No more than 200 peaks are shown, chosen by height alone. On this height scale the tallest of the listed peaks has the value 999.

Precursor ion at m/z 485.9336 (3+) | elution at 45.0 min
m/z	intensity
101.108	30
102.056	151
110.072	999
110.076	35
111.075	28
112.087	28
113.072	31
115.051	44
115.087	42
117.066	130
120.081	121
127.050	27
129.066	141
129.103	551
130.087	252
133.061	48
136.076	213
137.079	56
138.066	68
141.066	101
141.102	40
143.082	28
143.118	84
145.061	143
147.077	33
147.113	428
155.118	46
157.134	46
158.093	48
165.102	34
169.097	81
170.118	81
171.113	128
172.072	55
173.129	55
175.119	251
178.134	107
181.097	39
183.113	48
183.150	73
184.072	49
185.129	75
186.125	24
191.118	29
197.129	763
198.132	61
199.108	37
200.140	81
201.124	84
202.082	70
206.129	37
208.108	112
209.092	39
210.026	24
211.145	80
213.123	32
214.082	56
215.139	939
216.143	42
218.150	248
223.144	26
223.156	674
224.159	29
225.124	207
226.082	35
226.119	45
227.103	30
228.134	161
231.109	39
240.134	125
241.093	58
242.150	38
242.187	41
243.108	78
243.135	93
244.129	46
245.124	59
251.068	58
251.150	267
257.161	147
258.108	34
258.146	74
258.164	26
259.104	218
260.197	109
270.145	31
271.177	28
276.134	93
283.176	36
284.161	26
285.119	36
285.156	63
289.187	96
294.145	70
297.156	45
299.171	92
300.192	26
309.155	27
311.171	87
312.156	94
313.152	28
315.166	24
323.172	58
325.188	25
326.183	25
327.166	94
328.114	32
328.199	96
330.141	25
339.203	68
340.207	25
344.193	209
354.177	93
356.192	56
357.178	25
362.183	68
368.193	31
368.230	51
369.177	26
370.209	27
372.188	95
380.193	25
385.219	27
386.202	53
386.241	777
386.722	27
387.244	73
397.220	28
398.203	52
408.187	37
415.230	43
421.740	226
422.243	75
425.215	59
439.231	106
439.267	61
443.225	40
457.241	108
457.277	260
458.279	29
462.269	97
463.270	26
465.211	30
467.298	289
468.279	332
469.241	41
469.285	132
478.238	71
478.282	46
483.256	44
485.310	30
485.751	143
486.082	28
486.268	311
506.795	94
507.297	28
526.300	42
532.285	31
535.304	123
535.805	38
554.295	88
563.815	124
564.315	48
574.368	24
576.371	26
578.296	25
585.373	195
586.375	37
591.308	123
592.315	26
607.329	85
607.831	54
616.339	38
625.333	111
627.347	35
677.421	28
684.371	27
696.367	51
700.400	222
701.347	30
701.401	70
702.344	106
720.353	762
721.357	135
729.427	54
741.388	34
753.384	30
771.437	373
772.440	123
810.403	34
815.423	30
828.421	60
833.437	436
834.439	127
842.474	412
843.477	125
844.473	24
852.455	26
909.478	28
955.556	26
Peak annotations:
y1	147.113
y2	218.150
y3	289.187
y4	386.241
y5	457.277
y6	585.373
y7	700.400
y8	771.437
y9	842.474
y9(2+)	421.740
y10	955.556
y10(2+)	478.282
y11(2+)	506.795
y12(2+)	535.304
y13(2+)	563.815
y14(2+)	607.329
b2	243.135
y1-H2O	129.103
y1-NH3	130.087
y2-H2O	200.140
y2-NH3	201.124
y3-H2O	271.177
y4-H2O	368.230
y12-H2O(2+)	526.300
b2-H2O	225.124
b3-H2O	312.156
b4-H2O	369.177
a1	102.056
a2	215.139
int(GGG)	172.072
int(SGG-H2O)	184.072
int(SGG)	202.082
int(GGL)	228.134
int(APA)	240.134
int(GLA)	242.150
int(AAD)	258.108
int(LSG)	258.146
int(SGGG)	259.104
int(GGGL)	285.156
int(GGLA)	299.171
int(APAA)	311.171
int(ADK)	315.166
int(AADK)	386.202
imm K	101.108
a2 isotope	216.143
y4 isotope	387.244
y9(2+) isotope	422.243
y5 isotope	458.279
y11(2+) isotope	507.297
y12(2+) isotope	535.805
y13(2+) isotope	564.315
y6 isotope	586.375
y14(2+) isotope	607.831
y7 isotope	701.401
y8 isotope	772.440
y9 isotope	843.477
y9 2nd isotope	844.473
Sequence: ELSGGGLAADKAPAAK (0.99)
Modifications: none | Chemical formula: C62H106N18O22 | Calculated mass: 1454.7729 Da | Explained intensity: 39% | Bonds covered: 14 of 15 | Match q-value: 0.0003 | Precursor neutral mass: 1454.779 Da | Order taken from the database: E1-L2
Probably mixed in: HLEESISR (2+, m/z 485.75): y1 175.119, b2 251.150, b3 380.193, y4 462.269, y5 591.308, y6 720.353, y7 833.437

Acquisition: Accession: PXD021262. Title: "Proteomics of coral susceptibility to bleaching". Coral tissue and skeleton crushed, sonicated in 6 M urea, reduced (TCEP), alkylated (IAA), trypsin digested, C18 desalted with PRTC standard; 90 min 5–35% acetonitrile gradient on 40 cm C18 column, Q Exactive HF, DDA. Recorded for this sample: organism: Montipora capitata; material: coral tissue and skeletal matrix. Digestion of the proteins employed trypsin. Peptide fragmentation: HCD.